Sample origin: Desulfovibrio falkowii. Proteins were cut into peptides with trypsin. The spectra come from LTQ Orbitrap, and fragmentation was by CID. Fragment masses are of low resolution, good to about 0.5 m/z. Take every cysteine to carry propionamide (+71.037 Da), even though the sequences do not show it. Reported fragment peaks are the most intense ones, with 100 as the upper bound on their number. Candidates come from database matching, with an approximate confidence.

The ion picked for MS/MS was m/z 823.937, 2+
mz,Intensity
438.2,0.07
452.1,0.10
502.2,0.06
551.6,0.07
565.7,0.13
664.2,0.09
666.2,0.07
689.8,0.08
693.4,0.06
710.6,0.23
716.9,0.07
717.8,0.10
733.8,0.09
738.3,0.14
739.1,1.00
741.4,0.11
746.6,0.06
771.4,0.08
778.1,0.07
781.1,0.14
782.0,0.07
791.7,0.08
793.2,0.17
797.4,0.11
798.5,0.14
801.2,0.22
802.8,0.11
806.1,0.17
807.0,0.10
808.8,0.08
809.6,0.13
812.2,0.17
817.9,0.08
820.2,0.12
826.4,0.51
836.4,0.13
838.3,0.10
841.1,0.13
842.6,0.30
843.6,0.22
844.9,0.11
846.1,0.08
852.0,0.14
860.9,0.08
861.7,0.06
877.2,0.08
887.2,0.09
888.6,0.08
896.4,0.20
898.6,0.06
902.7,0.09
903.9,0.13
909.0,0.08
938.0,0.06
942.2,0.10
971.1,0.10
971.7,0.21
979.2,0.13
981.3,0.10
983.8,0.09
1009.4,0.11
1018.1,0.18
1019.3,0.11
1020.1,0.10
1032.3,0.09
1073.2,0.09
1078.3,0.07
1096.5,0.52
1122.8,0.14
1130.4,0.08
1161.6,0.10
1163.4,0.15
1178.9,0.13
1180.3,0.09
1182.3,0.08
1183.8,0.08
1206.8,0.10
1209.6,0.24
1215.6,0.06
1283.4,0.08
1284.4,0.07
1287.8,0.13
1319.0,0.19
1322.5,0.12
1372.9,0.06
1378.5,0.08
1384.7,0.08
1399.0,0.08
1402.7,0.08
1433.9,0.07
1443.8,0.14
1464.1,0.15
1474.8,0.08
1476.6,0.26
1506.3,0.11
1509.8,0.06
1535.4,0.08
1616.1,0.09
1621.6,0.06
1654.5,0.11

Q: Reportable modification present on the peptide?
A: No, none to report.

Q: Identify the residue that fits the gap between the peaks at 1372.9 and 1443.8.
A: Spacing 70.9 -> alanine (A), residue mass 71.0.

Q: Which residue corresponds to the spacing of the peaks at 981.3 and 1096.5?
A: The separation is 115.2, consistent with aspartate (D) at residue mass 115.0.

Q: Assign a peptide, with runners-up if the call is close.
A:
#1 AVGPIIDELATEYAGK (prob. 0.99)

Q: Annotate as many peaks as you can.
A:
* 981.3 = y9
* 1096.5 = y10
* 1322.5 = y12
* 710.6 = y13++
* 1476.6 = y14
* 666.2 = b7
* 1372.9 = b13
* 1443.8 = b14
* 1078.3 = y10-H2O
* 1402.7 = y13-NH3
* 739.1 = y14++ or y7
* 1209.6 = y11 or b12

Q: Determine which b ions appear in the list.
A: b7, b13 and b14.